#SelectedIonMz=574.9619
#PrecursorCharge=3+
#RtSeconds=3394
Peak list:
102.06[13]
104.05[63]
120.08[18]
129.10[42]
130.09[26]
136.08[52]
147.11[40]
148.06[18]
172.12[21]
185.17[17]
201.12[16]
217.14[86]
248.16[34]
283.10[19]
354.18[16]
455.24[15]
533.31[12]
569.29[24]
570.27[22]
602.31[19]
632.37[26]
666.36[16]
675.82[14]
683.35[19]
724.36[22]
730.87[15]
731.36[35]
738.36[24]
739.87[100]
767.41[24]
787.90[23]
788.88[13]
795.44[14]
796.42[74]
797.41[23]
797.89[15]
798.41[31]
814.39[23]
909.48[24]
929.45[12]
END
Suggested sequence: MLSRNPDNYVRETK
How sure: 99%
PTMs: none | Calculated monoisotopic mass: 1721.8519 Da | Precursor mass error: +6.9 ppm | Explained intensity: 73% | Cleavages seen: 9 of 13 | Protein match: DDB1- and CUL4-associated factor 13 (DCAF13, Q9NV06) | Location: 5-18 | Residues the ladder does not order: S3-N5, P6-D7, R11-E12
Peak identities: Imm-E (102.06); Imm-M (104.05); y1-H2O (129.10); y1-NH3 (130.09); Imm-Y (136.08); y1 (147.11); internal LS (201.12); a2 (217.14); y2 (248.16); y7^2 (455.24); y4 (533.31); p-NH3^3 (569.29); b5 (602.31); y5 (632.37); y12-H2O^2 (730.87); y12-NH3^2 (731.36); b12^2 (738.36); y12^2 (739.87); y13-NH3^2 (787.90); b13^2 (788.88); y6 (795.44); y13^2 (796.42); b7 (814.39); y7 (909.48)

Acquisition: Source species: Homo sapiens. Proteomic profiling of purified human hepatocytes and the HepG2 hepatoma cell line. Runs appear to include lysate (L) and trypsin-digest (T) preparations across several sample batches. Sample details: method: Q Exactive, LC-MS/MS. The protease here was trypsin. For these spectra the fragmentation method was HCD.